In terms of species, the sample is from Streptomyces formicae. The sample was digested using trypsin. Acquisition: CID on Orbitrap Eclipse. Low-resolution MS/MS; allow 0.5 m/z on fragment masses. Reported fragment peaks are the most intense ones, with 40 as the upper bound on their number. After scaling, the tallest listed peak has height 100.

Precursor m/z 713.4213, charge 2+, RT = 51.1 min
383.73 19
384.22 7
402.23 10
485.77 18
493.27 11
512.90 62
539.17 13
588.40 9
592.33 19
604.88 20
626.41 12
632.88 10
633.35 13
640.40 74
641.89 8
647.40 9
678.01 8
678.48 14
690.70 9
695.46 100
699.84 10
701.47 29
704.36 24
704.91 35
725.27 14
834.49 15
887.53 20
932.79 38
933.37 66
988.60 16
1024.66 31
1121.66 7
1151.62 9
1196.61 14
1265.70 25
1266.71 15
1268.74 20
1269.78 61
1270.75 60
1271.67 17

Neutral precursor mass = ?
1424.828 Da, obtained as 2 × (m/z − 1.00728).

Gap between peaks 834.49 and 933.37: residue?
Observed 98.88, residue mass 99.07, matched to valine (V).

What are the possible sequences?
1) (tmtpro)-GMVK(tmtpro)PSAQ - 99%

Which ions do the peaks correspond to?
640.40 [b(7)++], 933.37 [y(6)], 512.90 [b(4)++], 1024.66 [b(4)], 704.36 [parent-H2O++], 604.88 [b(6)++], 592.33 [b(3)], 834.49 [y(5)], 493.27 [b(2)], 402.23 [y(4)], 1121.66 [b(5)], 384.22 [y(4)-H2O]

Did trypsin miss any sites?
No.